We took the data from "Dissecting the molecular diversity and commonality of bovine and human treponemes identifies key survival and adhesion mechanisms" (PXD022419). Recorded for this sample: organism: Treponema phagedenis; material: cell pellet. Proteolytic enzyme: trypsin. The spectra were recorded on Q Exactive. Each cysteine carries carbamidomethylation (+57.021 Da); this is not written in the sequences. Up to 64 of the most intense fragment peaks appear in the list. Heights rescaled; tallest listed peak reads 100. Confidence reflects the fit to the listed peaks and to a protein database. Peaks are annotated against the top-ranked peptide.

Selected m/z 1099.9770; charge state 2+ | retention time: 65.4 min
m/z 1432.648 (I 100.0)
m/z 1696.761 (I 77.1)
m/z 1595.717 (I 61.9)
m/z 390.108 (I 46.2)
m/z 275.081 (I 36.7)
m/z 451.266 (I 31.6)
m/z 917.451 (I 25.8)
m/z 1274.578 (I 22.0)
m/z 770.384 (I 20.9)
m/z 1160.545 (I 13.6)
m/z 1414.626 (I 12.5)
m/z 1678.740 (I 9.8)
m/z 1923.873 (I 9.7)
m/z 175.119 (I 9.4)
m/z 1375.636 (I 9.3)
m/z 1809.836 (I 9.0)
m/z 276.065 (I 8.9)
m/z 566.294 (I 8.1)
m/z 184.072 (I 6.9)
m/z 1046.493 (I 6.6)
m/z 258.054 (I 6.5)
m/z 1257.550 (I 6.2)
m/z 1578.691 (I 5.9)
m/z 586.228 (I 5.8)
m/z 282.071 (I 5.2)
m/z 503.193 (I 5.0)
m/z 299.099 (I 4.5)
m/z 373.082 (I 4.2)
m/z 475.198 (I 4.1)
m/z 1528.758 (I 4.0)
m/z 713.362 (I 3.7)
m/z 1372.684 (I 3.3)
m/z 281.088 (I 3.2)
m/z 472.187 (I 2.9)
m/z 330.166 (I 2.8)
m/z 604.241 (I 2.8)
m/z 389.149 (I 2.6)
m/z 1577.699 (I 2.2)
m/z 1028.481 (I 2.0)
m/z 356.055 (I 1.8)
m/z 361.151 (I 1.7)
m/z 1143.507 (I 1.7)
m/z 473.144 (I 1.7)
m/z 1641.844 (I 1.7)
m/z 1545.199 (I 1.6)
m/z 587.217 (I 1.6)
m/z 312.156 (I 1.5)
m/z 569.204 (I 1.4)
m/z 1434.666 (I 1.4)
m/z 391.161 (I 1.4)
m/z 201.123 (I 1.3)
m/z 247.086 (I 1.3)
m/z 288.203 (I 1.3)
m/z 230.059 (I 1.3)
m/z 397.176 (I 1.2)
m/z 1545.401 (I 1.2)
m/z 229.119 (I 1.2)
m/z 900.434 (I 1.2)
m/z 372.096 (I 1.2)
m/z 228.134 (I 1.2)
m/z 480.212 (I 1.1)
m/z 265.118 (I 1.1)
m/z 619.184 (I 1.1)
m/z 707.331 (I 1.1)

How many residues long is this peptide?
The peptide has 18 residues.

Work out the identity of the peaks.
175.119 y1 +R, 288.203 y2 +L, 451.266 y3 +Y, 566.294 y4 +D, 713.362 y5 +F, 770.384 y6 +G, 917.451 y7 +F, 1046.493 y8 +E, 1160.545 y9 +N, 1274.578 y10 +N, 1375.636 y11 +T, 1432.648 y12 +G, 1595.717 y13 +Y, 1696.761 y14 +T, 1809.836 y15 +I, 275.081 b2 +NC, 390.108 b3 +D, 503.193 b4 +I, 604.241 b5 +T, 900.434 y7-NH3, 1028.481 y8-H2O, 1143.507 y9-NH3, 1257.550 y10-NH3, 1577.699 y13-H2O, 1578.691 y13-NH3, 1678.740 y14-H2O, 258.054 b2-NH3, 372.096 b3-H2O, 373.082 b3-NH3, 586.228 b5-H2O, 587.217 b5-NH3, 247.086 a2, 475.198 a4, 201.123 int(DI-CO), 229.119 int(DI), 265.118 int(TY), 276.065 int(CD), 312.156 int(DIT-H2O), 330.166 int(DIT), 389.149 int(CDI), 391.161 int(NEF)

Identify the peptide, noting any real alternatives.
NCDITYGTNNEFGFDYLR
Probability correct: 0.99

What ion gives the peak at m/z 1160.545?
Ion: y9. m/z: 1160.545. Corresponds to the last 9 residues (NEFGFDYLR), charge 1+.